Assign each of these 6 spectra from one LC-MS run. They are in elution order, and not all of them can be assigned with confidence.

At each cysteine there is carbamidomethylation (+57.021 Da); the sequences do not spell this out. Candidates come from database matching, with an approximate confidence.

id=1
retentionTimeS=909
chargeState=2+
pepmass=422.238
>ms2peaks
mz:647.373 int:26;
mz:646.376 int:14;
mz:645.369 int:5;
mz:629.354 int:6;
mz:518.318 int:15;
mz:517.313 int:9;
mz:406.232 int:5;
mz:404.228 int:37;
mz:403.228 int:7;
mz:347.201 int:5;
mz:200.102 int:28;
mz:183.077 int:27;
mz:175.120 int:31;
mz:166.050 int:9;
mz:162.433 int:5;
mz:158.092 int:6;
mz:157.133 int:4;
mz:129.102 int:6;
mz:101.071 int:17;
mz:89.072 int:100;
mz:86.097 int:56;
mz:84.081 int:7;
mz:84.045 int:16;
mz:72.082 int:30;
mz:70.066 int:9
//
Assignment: no reliable match

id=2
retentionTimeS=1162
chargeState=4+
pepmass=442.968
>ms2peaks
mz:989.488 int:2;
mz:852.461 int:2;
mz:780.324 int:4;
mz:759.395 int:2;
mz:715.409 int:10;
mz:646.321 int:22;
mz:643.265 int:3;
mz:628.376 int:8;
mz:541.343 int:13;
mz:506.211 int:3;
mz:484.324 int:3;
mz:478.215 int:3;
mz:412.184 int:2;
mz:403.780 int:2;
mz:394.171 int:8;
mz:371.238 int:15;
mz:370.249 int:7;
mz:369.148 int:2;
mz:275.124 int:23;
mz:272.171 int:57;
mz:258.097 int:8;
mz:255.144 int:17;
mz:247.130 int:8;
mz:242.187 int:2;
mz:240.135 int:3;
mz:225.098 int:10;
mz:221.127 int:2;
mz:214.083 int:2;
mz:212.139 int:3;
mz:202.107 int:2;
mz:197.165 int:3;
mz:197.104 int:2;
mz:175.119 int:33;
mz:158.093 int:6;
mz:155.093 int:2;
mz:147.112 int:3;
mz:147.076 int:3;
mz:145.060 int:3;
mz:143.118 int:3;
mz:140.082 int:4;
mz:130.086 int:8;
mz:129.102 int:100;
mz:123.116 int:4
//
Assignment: no reliable match

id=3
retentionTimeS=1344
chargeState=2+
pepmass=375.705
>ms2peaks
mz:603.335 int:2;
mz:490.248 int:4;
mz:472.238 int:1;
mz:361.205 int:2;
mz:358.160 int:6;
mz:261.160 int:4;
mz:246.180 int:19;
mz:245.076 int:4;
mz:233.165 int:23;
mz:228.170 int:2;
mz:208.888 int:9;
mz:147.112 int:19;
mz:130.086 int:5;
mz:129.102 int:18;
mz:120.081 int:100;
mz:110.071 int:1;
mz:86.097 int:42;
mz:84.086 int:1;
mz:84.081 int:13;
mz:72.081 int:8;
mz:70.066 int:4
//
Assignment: unidentified

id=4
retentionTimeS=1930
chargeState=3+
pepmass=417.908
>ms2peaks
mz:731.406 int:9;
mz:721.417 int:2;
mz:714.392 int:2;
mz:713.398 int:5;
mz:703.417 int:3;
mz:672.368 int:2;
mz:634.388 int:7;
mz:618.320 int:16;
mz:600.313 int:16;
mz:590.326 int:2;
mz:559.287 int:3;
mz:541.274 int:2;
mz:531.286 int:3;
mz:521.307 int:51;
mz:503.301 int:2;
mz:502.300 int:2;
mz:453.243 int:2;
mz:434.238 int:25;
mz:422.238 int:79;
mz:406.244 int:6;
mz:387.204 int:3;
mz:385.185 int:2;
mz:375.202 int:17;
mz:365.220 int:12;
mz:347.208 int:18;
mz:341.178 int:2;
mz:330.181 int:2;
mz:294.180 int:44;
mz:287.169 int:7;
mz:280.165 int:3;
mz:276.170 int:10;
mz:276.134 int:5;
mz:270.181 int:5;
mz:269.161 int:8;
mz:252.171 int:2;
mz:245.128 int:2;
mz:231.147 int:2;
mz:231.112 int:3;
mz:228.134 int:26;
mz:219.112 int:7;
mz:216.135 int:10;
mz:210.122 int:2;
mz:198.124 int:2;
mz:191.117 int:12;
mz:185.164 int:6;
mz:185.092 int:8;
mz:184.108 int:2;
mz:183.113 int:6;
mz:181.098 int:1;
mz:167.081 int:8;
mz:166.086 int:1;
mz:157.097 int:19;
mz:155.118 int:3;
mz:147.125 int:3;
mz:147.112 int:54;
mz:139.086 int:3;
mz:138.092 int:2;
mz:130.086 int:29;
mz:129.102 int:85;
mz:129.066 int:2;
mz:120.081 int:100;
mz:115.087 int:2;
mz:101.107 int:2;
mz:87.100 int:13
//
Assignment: no confident match

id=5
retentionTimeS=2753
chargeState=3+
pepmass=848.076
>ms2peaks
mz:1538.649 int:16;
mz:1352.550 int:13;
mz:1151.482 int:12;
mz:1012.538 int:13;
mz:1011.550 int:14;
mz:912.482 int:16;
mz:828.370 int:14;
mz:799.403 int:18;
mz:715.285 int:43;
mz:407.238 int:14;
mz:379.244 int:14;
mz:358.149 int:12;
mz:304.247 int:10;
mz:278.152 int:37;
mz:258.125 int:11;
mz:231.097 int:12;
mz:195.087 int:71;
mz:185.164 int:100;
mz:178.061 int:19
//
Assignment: VIGHYTQLVW[Oxidation]AETEAIGCGYMK
Match confidence: very likely, 90%
Formula: C114H172N28O34S2
Theoretical neutral mass: 2541.2032 Da
Bonds covered: 7 of 21
Protein: Cysteine-rich venom protein (A0A646QDZ6)
Residues the ladder does not order: V1-H4, Y5-Q7, W10-A15, G17-Y20, M21-K22
Interpreted peaks:
mz,ion
278.152,y2
715.285,y6
358.149,y6²⁺
828.370,y7
407.238,b4
799.403,b7
912.482,b8
1011.550,b9
185.164,a2
379.244,a4
195.087,internal-GH
231.097,internal-ET

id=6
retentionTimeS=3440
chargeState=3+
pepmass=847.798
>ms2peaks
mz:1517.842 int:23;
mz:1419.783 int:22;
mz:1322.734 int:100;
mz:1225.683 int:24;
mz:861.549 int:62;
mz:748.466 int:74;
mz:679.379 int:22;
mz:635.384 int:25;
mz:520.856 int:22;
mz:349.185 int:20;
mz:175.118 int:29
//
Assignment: LSGGLTFYSVPPPGSGYILSFILR
Match confidence: very likely, 90%
Formula: C122H185N27O32
Theoretical neutral mass: 2540.3679 Da
Bonds covered: 7 of 23
Residues the ladder does not order: L1-P11, G14-Y17, S20-L23
Interpreted peaks:
mz,ion
175.118,y1
635.384,y5
748.466,y6
861.549,y7
1225.683,y11
1322.734,y12
1419.783,y13
349.185,internal-PPPG

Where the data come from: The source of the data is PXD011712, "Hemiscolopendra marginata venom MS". The sample analysed here came from Hemiscolopendra marginata. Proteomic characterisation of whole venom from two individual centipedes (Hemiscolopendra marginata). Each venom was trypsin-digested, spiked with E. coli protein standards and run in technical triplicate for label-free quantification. Sample conditions: material: whole venom; treatment: spiked with E. coli protein standards. Proteins were proteolysed with trypsin. Which instrument? Q Exactive.